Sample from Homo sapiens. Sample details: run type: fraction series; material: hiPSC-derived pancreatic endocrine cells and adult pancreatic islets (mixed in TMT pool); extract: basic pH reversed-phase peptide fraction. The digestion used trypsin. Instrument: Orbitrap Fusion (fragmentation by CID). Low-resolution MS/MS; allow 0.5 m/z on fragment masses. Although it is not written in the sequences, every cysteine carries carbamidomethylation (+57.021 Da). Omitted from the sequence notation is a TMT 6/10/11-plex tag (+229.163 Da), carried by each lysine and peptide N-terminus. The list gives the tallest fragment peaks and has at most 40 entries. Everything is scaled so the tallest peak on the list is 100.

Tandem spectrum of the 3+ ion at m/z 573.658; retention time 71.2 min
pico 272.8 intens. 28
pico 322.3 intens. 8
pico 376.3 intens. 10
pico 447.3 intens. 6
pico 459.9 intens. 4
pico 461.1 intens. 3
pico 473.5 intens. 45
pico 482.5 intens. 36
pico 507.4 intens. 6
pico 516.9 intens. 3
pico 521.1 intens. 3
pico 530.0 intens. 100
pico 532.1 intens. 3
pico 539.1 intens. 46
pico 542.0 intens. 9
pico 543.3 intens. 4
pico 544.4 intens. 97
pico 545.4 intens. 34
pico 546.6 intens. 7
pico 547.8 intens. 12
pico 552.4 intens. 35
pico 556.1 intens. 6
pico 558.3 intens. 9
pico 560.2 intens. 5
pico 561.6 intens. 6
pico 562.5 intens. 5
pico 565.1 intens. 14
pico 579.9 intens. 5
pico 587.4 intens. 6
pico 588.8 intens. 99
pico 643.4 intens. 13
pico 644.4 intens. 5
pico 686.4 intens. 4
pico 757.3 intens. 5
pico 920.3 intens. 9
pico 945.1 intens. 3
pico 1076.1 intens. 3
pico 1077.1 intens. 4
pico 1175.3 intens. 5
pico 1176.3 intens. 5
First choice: EMPM[+15.9949]QTLVPAK
Confidence: 85%
Not ruled out: EM[+15.9949]PMQTLVPAK, 10%
The fragments leave the site open.
Formula: C70[13C]8H133N15[15N]2O21S2
Monoisotopic mass: 1717.9512 Da
Share of listed intensity explained: 75%
Backbone bonds with an ion: 6 of 10
Organism: Homo sapiens
Precursor neutral mass: 1717.952 Da
Residues the ladder does not order: E1-P3, M4-T6
Fragment ions for the first candidate:
376.3  y(1)+
447.3  y(2)+
544.4  y(3)+
272.8  y(3)++
643.4  y(4)+
322.3  y(4)++
587.4  b(3)+
482.5  b(6)++
539.1  b(7)++
588.8  b(8)++
473.5  b(6)-H2O++
530.0  b(7)-H2O++
545.4  y(3)+ isotope
644.4  y(4)+ isotope